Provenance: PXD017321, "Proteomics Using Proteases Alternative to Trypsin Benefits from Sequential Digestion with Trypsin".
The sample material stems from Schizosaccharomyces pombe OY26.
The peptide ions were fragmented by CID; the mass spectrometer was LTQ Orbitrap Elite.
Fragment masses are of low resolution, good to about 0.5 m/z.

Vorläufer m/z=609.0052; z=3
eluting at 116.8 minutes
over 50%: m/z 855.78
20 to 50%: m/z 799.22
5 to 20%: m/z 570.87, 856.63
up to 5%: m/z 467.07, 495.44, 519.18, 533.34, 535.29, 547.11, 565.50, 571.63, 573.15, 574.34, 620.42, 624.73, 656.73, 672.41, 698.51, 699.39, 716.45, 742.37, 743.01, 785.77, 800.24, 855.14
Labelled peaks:
- b13++, 742.37
- b14++ +L, 799.22
- y15++ or b15++, 855.78
Potential peptides:
  DFAFVRHLIETPGLIP | highly likely
Modifications: none | Calculated monoisotopic mass: 1823.9934 Da | Mass error: +0.2 ppm | Share of listed intensity explained: 73% | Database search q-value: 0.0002 | Protein match: 2-isopropylmalate synthase (leu3, O59736) | Residues: 94-109 | Taxon: Schizosaccharomyces pombe | Measured neutral mass: 1823.994 Da | Order not fixed by the main ion series: D1-G13, I15-P16